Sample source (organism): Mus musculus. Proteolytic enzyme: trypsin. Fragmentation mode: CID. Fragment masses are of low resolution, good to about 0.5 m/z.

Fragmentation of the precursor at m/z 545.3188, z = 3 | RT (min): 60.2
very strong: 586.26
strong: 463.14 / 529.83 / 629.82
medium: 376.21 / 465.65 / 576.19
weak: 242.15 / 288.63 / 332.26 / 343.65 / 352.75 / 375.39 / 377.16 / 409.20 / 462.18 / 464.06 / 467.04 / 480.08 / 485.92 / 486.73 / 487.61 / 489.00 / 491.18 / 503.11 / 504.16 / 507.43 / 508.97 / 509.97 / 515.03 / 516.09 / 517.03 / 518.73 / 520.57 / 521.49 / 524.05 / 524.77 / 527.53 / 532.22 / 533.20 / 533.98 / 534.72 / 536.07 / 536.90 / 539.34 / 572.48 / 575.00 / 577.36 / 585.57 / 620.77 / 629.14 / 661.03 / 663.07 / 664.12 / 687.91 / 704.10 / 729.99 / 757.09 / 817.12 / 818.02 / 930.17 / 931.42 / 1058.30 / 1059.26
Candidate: [TMT6plex]-EISEELQISK[TMT6plex], probability 0.99
Modified residues: a TMT 6/10/11-plex tag on the N-terminus and a TMT 6/10/11-plex tag on K10
Chemical formula: C66[13C]8H126N14[15N]2O24
Precursor error: +0.4 ppm
Explained intensity: 76%
Backbone bonds with an ion: 4 of 9
Protein: EPM2A-interacting protein 1 (Epm2aip1, Q8VEH5)
Protein's organism: Mus musculus
Precursor neutral mass: 1632.935 Da
Residues whose order the peaks leave open: E1-L6
Fragment ions:
- 376.21: y_1
- 463.14: y_2
- 576.19: y_3
- 288.63: y_3^2
- 704.10: y_4
- 352.75: y_4^2
- 930.17: b_6
- 465.65: b_6^2
- 1058.30: b_7
- 529.83: b_7^2
- 586.26: b_8^2
- 629.82: b_9^2
- 520.57: b_7-18^2
- 539.34: precursor-18^3
- 377.16: y_1 isotope
- 464.06: y_2 isotope
- 577.36: y_3 isotope
- 1059.26: b_7 isotope